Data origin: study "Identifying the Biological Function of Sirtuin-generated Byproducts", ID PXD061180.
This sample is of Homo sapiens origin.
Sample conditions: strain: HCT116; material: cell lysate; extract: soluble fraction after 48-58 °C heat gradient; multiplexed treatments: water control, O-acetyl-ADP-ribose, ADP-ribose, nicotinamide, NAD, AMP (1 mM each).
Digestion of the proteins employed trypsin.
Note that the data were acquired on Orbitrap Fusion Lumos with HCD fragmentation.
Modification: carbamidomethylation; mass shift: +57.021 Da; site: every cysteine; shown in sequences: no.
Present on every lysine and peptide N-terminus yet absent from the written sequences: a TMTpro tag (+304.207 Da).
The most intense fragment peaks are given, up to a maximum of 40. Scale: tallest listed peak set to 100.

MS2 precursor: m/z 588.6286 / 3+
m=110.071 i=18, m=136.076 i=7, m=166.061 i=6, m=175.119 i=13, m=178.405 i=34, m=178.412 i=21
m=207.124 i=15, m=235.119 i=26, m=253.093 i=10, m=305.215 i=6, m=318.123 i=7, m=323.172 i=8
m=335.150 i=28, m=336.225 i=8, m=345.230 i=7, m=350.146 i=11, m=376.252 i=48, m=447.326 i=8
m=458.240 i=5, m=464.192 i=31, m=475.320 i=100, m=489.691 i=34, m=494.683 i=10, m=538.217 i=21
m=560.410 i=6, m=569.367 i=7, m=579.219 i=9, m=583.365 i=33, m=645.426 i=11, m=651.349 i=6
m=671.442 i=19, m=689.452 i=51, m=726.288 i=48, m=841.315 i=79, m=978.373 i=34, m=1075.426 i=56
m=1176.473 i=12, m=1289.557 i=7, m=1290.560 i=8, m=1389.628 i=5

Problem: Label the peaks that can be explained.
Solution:
y1 +R	175.12
y2 +C	335.15
y3 +E	464.19
y4 +D	579.22
y5 +F	726.29
y6 +D	841.32
y7 +H	978.37
y7^2	489.69
y8 +P	1075.43
y8^2	538.22
y9 +T	1176.47
y10 +I	1289.56
b1 +A	376.25
b2 +V	475.32
b4 +IT	689.45
y2-17	318.12
b4-18	671.44
a2	447.33
a3	560.41
int. PH-28	207.12
int. PH	235.12
int. HD	253.09
int. PHD	350.15
immonium H	110.07
tag ion	305.22
y10 isotope	1290.56

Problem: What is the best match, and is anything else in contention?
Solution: AVITPHDFDECR
Assignment confidence: 99%

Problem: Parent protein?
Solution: Ceramide transfer protein (CERT1, Q9Y5P4), residues 74 to 85.